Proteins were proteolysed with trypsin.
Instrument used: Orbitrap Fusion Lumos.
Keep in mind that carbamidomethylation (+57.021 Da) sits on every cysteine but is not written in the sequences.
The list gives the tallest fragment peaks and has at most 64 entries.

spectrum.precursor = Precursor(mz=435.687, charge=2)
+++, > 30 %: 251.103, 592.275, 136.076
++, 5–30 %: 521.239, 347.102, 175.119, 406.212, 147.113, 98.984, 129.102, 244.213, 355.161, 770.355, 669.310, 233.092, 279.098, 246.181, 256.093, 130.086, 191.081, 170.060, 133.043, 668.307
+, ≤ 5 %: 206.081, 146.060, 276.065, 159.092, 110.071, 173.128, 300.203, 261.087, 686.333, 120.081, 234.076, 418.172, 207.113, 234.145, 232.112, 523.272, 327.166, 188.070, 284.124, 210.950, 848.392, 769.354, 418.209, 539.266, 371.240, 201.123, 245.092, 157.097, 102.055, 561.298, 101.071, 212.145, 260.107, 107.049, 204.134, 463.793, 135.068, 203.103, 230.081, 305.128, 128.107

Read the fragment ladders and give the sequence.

The 2+ precursor ion, m/z 435.687, has neutral mass 869.359 Da.

y series (read from the C-terminus; start 19.018, water plus a proton):
y1 147.113: +128.095 = K
y2 246.181: +99.068 = V
y3 406.212: +160.031 = C(+57.02)
y4 521.239: +115.027 = D
y5 592.275: +71.036 = A
Whole peptide (MH+) minus the last y ion: 278.09 = a gap consistent with D + Y, or F + M, or M + M(+15.99)

Together the steps give <278.09>ADCVK, with each open stretch written as its mass.

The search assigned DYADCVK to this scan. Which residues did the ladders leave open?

Gap 278.09 -> DY (278.090)
Peptide mass: 869.359 Da (calculated).

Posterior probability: 99%
Peak annotations: 251.103 [a2], 592.275 [y5], 136.076 [imm(Y)], 521.239 [y4], 347.102 [internal-ADC], 406.212 [y3], 147.113 [y1], 129.102 [y1-H2O], 279.098 [b2], 246.181 [y2], 130.086 [y1-NH3], 133.043 [imm(C(cam))], 276.065 [internal-DC], 261.087 [b2-H2O], 232.112 [internal-CV-CO], 260.107 [internal-CV]